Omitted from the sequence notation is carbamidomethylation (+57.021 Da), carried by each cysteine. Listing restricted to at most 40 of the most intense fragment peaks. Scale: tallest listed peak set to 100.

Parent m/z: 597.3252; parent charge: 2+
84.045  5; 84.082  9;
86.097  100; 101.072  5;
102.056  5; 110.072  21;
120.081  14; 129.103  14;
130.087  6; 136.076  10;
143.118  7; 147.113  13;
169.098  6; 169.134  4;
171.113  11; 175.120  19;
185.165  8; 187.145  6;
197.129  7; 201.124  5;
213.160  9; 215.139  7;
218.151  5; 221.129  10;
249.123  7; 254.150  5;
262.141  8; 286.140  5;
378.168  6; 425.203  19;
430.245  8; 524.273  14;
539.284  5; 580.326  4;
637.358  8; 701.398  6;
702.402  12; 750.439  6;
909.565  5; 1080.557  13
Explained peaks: imm(L/I) (86.097), y3 (425.203), y4 (524.273), y1-H2O (129.103), y10 (1080.557), y1 (147.113), b2 (171.113), imm(Y) (136.076), imm(K-NH3) (84.082), int IV (213.160), int IV-CO (185.165), y5 (637.358), y2 (262.141), a2 (143.118), int TL-H2O (197.129), int TL (215.139), y6 (750.439), y1-NH3 (130.087), int VYD (378.168), int TL-CO (187.145), b3 (286.140), b6-H2O (539.284)
Putative peptide: LGDGTLIVYDK - 0.99
Mods: none
Calculated mass: 1192.6340 Da
Error: +1.6 ppm
Explained intensity: 67%
Taxon: Streptomyces rimosus
Observed mass: 1192.636 Da

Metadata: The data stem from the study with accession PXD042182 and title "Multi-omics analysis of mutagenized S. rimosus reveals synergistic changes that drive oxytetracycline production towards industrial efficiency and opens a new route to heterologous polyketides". organism=Streptomyces rimosus subsp. rimosus. Sample conditions: material: cells. The sample was digested using trypsin. Acquisition instrument: Q Exactive HF. Peaks come from MaxQuant's processed lists, in which most multiply charged fragments are given as 1+.